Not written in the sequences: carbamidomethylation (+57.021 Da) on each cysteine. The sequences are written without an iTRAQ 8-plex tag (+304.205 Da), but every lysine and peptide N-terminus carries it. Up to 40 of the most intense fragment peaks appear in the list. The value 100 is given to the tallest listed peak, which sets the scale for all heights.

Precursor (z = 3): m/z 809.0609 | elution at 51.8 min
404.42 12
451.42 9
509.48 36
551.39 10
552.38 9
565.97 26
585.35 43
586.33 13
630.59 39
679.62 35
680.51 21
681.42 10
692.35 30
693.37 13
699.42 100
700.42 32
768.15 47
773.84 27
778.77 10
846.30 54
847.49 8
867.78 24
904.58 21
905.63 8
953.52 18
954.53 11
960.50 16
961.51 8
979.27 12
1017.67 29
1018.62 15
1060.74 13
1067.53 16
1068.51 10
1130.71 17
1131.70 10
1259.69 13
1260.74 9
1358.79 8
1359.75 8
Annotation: y5+ at 692.35 | y7+ +FN at 953.52 | y8+ +N at 1067.53 | b1+ +V at 404.42 | b2+ +M(ox) at 551.39 | b5+ +QPQ at 904.58 | b6+ +I at 1017.67 | b6++ at 509.48 | b7+ +L at 1130.71 | b7++ at 565.97 | b8+ +E at 1259.69 | b8++ at 630.59 | b9+ +V at 1358.79 | b12++ +NFN at 867.78 | b3+ or b9++ at 679.62 | y5+ isotope at 693.37 | b5+ isotope at 905.63 | y7+ isotope at 954.53 | b6+ isotope at 1018.62 | y8+ isotope at 1068.51 | b7+ isotope at 1131.70 | b8+ isotope at 1260.74 | b9+ isotope at 1359.75
Best candidate: VM(ox)QPQILEVNFNP(ox)DCER
Certainty: 0.70

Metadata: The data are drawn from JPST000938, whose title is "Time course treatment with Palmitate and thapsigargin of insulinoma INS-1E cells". Organism(s): Rattus rattus. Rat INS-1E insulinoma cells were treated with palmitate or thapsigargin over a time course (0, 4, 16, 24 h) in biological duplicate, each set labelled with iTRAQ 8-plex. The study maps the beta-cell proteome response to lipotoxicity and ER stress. Sample details: material: INS-1E insulinoma cells; strain: INS-1E. Enzyme used for proteolysis: trypsin. MS/MS on LTQ Orbitrap Velos, fragmentation by CID. Fragments were measured at unit resolution, so match them within 0.5 m/z.